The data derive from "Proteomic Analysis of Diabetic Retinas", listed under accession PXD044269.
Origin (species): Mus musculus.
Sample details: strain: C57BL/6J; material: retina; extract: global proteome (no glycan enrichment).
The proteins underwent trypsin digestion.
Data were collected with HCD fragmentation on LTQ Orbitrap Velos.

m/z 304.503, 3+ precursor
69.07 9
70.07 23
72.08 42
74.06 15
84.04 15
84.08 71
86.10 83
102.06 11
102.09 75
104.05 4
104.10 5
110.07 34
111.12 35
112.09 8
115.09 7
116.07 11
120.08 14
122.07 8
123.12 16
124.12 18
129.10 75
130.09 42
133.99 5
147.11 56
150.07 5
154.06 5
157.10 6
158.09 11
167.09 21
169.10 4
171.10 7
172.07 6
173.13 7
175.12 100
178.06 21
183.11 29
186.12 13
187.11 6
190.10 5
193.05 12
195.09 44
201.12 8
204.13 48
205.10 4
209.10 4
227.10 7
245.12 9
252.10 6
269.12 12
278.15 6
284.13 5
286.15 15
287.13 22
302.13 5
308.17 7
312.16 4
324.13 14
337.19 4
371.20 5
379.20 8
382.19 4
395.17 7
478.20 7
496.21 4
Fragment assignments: {"imm. V": 72.08, "y1^2": 74.06, "imm. E-H2O": 84.04, "imm. K-NH3": 84.08, "imm. L/I": 86.10, "imm. E": 102.06, "imm. H": 110.07, "y1-H2O": 129.10, "y1-NH3": 130.09, "y1": 147.11, "y2-H2O": 186.12, "y2-NH3": 187.11, "y2": 204.13, "int(EAT)": 302.13, "b3": 308.17, "int(GHE)": 324.13, "y7^2": 371.20, "int(GHEA)": 395.17}
Best candidate: LGHEATVGK (99%)
Modified residues: none | Formula: C39H66N12O13 | Calculated mass: 910.4872 Da | Intensity explained: 46% | Protein match: ATP-citrate synthase (Acly, Q91V92) | Position in protein: 89-97 | Precursor neutral mass: 910.487 Da | Order not fixed by the main ion series: L1-G2, E4-V7